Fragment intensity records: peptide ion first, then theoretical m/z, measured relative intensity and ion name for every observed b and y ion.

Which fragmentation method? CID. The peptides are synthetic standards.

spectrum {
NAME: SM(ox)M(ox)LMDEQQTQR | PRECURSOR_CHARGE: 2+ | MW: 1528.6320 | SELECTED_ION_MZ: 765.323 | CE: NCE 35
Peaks
235.07 = 0.07 <b2>, 303.18 = 0.09 <y2>, 382.11 = 0.13 <b3>,
404.23 = 0.39 <y3>, 495.19 = 0.19 <b4>, 532.28 = 0.35 <y4>,
626.23 = 0.28 <b5>, 648.29 = 0.30 <y10++>, 660.34 = 0.37 <y5>,
721.81 = 0.05 <y11++>, 741.26 = 0.25 <b6>, 789.38 = 0.40 <y6>,
870.30 = 0.16 <b7>, 904.41 = 1.00 <y7>, 998.36 = 0.17 <b8>,
1035.45 = 0.63 <y8>, 1126.42 = 0.26 <b9>, 1148.54 = 0.29 <y9>,
1227.47 = 0.09 <b10>, 1295.57 = 0.24 <y10>, 1355.53 = 0.13 <b11>
}

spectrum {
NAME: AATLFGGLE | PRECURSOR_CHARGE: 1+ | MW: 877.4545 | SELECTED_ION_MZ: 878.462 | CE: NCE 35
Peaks
357.21 = 0.02 <b4>, 375.19 = 0.05 <y4>, 504.28 = 0.16 <b5>,
522.26 = 0.23 <y5>, 561.30 = 0.08 <b6>, 618.32 = 0.20 <b7>,
635.34 = 0.11 <y6>, 731.41 = 1.00 <b8>, 736.39 = 0.20 <y7>,
807.42 = 0.03 <y8>
}

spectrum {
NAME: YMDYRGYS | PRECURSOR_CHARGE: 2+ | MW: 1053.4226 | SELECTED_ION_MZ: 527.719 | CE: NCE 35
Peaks
269.11 = 0.60 <y2>, 295.11 = 0.18 <b2>, 393.67 = 0.02 <b6++>,
410.14 = 0.09 <b3>, 446.19 = 0.02 <y7++>, 482.24 = 0.01 <y4>,
645.30 = 0.11 <y5>, 760.33 = 0.96 <y6>, 786.32 = 1.00 <b6>,
891.37 = 0.15 <y7>
}

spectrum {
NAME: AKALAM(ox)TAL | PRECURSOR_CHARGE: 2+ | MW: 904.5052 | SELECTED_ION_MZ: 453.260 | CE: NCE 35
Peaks
132.10 = 0.13 <y1>, 200.14 = 0.19 <b2>, 203.14 = 0.17 <y2>,
228.15 = 0.03 <b5++>, 271.18 = 0.04 <b3>, 304.19 = 0.34 <y3>,
352.19 = 0.10 <b7++>, 384.26 = 0.74 <b4>, 387.71 = 0.92 <b8++>,
417.74 = 0.04 <y8++>, 522.26 = 0.65 <y5>, 602.33 = 0.52 <b6>,
635.34 = 0.06 <y6>, 703.38 = 0.34 <b7>, 706.38 = 0.28 <y7>,
774.42 = 1.00 <b8>
}